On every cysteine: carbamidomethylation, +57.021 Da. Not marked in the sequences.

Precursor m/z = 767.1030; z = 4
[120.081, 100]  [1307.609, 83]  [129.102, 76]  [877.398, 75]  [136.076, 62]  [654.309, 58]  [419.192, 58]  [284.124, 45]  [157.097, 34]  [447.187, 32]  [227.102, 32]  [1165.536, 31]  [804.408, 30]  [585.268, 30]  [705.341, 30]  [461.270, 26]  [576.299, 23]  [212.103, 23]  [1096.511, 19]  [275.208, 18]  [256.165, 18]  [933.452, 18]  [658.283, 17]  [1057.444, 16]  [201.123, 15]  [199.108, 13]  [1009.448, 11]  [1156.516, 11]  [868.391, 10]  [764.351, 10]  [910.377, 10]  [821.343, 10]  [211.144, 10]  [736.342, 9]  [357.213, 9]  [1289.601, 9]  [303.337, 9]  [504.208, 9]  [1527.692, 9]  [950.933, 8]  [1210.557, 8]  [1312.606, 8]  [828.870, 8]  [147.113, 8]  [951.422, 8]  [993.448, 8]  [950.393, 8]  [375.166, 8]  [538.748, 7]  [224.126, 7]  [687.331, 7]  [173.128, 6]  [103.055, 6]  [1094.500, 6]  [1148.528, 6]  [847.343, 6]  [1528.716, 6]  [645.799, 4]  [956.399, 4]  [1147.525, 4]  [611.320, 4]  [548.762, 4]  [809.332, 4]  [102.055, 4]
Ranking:
#1 GVVTDDDKYTAFPEGYPNYEVEDGEKK, 0.99
PTMs: none; Elemental formula: C136H197N31O50; Precursor error: +0.1 ppm; Bonds covered: 19 of 26; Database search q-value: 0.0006; Protein match: Uncharacterized protein (AWC38_SpisGene4534, A0A2B4SQ90); Residues: 286-312; Taxon: Stylophora pistillata; Precursor neutral mass: 3064.383 Da; Order not fixed by the main ion series: G1-V2, D5-Y9, G15-Y16, G24-E25
Annotated peaks:
[120.081, 100][imm. F]  [1307.609, 83][y11]  [129.102, 76][a2]  [877.398, 75][y15++]  [136.076, 62][imm. Y]  [654.309, 58][y11++]  [419.192, 58][unassigned]  [284.124, 45][int. PEG]  [157.097, 34][b2]  [447.187, 32][int. PEGY]  [227.102, 32][int. PE]  [1165.536, 31][b11]  [804.408, 30][y7]  [585.268, 30][y15+++]  [705.341, 30][y6]  [461.270, 26][y4]  [576.299, 23][y5]  [212.103, 23][int. PN]  [1096.511, 19][y9]  [275.208, 18][y2]  [256.165, 18][b3]  [933.452, 18][y8]  [658.283, 17][int. PEGYPN]  [1057.444, 16][unassigned]  [201.123, 15][int. VT]  [199.108, 13][int. PE-CO]  [1009.448, 11][unassigned]  [1156.516, 11][unassigned]  [868.391, 10][y15-H2O++]  [764.351, 10][y13++]  [910.377, 10][unassigned]  [821.343, 10][unassigned]  [211.144, 10][unassigned]  [736.342, 9][unassigned]  [357.213, 9][b4]  [1289.601, 9][y11-H2O]  [303.337, 9][unassigned]  [504.208, 9][int. PNYE]  [1527.692, 9][y13]  [950.933, 8][y16++]  [1210.557, 8][y10]  [1312.606, 8][b12]  [828.870, 8][y14++]  [147.113, 8][y1]  [951.422, 8][unassigned]  [993.448, 8][b9]  [950.393, 8][unassigned]  [375.166, 8][int. YPN]  [538.748, 7][b10-H2O++]  [224.126, 7][unassigned]  [687.331, 7][y6-H2O]  [173.128, 6][int. VT-CO]  [103.055, 6][unassigned]  [1094.500, 6][b10]  [1148.528, 6][unassigned]  [847.343, 6][unassigned]  [1528.716, 6][unassigned]  [645.799, 4][y11-NH3++]  [956.399, 4][unassigned]  [1147.525, 4][b11-H2O]  [611.320, 4][unassigned]  [548.762, 4][y9++]  [809.332, 4][unassigned]  [102.055, 4][imm. E]

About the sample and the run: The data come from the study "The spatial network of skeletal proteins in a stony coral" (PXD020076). The sample was taken from Stylophora pistillata. Digestion was done with trypsin. The instrument used was Q Exactive HF.